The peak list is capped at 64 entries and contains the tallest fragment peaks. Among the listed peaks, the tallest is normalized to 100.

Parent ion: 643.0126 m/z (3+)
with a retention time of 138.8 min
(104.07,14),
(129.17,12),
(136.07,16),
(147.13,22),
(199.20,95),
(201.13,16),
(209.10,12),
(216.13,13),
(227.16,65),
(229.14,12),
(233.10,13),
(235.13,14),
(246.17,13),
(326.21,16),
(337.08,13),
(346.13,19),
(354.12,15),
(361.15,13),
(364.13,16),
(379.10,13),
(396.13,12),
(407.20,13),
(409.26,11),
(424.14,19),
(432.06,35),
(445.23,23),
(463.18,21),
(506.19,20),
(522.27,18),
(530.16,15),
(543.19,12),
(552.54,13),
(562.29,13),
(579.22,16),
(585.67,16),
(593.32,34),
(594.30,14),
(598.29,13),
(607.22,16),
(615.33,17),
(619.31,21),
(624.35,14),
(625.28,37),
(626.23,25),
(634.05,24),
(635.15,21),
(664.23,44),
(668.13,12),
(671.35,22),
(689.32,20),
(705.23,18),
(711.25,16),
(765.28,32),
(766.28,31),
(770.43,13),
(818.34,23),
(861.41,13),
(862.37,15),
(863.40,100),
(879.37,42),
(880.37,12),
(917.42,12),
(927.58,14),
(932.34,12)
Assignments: y1+ 147.13, y3+ 407.20, y4+ 522.27, y5+ 593.32, y6+ 664.23, y7+ 765.28, y8+ 879.37, b2+ 227.16, b3+ 326.21, b6+ 689.32, b8+ 917.42, b12++ 668.13, b2-H2O+ 209.10, b6-H2O+ 671.35, b7-H2O+ 770.43, a2+ 199.20, Imm-M 104.07, Imm-Y 136.07, y5+ 13C 594.30, y8+ 13C 880.37
First choice: LIVYTVVEMNTAADIFK, probability 99%
Modifications: none | Molecular formula: C89H143N19O26S | Calculated mass: 1926.0172 Da | Precursor mass error: -0.7 ppm | Intensity explained: 39% | Bonds covered: 11 of 16 | Protein match: Cohesin subunit SA-2 (Stag2, O35638) | Protein positions: 871-887 | Organism: Mus musculus | Neutral mass: 1926.016 Da

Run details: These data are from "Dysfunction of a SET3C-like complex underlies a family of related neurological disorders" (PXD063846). Sample origin: Mus musculus. Conditions of this sample: material: cells; treatment: bait: wild-type EGFP-ANKRD11. Digested with trypsin. Spectra were acquired by HCD fragmentation. Fragment masses are of low resolution, good to about 0.5 m/z.